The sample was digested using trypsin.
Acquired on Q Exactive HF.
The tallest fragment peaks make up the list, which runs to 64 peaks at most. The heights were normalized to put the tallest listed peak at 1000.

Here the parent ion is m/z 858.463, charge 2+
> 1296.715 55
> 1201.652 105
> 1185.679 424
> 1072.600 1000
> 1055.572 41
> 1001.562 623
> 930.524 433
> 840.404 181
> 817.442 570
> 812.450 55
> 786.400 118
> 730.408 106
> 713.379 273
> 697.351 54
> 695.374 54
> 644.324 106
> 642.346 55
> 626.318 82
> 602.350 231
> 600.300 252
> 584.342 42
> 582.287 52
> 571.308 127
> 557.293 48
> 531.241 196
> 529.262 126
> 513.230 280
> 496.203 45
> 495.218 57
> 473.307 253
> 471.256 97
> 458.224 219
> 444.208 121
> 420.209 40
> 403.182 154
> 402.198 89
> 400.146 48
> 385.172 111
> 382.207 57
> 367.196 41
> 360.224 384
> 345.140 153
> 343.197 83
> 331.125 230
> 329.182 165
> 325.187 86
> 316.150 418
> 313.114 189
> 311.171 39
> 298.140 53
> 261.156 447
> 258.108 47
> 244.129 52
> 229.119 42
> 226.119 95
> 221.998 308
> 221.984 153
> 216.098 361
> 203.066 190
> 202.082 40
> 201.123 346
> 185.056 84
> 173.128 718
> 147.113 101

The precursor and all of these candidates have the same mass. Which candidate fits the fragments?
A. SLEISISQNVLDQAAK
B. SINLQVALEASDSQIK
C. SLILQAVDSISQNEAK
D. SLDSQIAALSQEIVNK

D, SLDSQIAALSQEIVNK. Series b and y, matched ions: 3 for A, 2 for B, 2 for C and 17 for D.

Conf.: 99%
Assignments: y1 = 147.113, a2 = 173.128, DS-H2O internal = 185.056, b2 = 201.123, DS internal = 203.066, SQ internal = 216.098, LD internal = 229.119, y2-NH3 = 244.129, QE internal = 258.108, y2 = 261.156, b3-H2O = 298.140, SQI-H2O internal = 311.171, DSQ-H2O internal = 313.114, b3 = 316.150, SQI internal = 329.182, DSQ internal = 331.125, y3-NH3 = 343.197, SQE internal = 345.140, y3 = 360.224, b4-H2O = 385.172, b4 = 403.182, LDSQ internal = 444.208, LSQE internal = 458.224, y4 = 473.307, b5-H2O = 513.230, b5 = 531.241, y5-H2O = 584.342, y5 = 602.350, b6-H2O = 626.318, b6 = 644.324, b7-H2O = 697.351, y6-NH3 = 713.379, y6 = 730.408, b8 = 786.400, y7 = 817.442, y8 = 930.524, y9 = 1001.562, y10-NH3 = 1055.572, y10 = 1072.600, y11 = 1185.679, y12-NH3 = 1296.715